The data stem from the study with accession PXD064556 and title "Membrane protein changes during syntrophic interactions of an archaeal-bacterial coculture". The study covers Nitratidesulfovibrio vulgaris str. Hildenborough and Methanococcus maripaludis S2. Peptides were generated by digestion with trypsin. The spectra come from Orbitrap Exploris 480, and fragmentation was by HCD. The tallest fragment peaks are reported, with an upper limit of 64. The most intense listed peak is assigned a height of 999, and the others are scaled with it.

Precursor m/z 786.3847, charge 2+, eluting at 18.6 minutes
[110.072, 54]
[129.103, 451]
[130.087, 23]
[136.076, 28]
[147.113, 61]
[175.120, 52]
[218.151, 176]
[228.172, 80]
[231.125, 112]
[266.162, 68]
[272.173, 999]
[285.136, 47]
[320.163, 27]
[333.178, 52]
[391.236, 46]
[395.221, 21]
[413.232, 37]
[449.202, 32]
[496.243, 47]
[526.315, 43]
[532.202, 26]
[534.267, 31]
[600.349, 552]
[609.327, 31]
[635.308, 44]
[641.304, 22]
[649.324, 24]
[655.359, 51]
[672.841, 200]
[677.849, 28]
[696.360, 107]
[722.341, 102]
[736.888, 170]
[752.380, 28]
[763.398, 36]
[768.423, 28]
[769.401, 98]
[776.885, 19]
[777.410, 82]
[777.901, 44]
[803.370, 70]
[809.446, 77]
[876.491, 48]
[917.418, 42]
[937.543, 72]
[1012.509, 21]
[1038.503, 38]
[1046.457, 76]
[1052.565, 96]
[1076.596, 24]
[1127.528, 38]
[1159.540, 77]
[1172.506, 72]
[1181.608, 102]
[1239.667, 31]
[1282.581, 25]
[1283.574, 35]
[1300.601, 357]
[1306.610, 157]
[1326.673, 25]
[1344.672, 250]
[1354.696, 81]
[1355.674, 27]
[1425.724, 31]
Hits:
* KHFIENPGDFDPR, probability 99%
PTMs: none
Calculated mass: 1570.7528 Da
Error: +1.3 ppm
Protein match: fructose-bisphosphate aldolase (fba, Q72A54)
Location: 267-279
Protein's organism: Nitratidesulfovibrio vulgaris
Precursor neutral mass: 1570.755 Da
Order not shown by the fragments: P7-D9, F10-D11
Peak identities:
272.173: y2
1300.601: b11
1306.610: y11
722.341: y12^2+
769.401: b6
1159.540: y10
1046.457: y9
803.370: y7
266.162: b2
110.072: H immonium
175.120: y1
655.359: b5
285.136: HF internal
526.315: b4
917.418: y8
1038.503: b9
413.232: b3
1283.574: b11-NH3
534.267: y4
752.380: b6-NH3
532.202: PGDFD internal
1282.581: b11-H2O
395.221: b3-H2O
Further peaks fit a co-eluting peptide: VKYEDKISLYDAK [z=2] - y1 147.113, y2 218.151, b2 228.172, y3 333.178, b3 391.236, y4 496.243, y5 609.327, b5 635.308, y6 696.360, b6 763.398, y7 809.446, b7 876.491, y8 937.543, y9 1052.565, b9 1076.596, y10 1181.608, b10 1239.667, y11 1344.672, b11 1354.696, b12 1425.724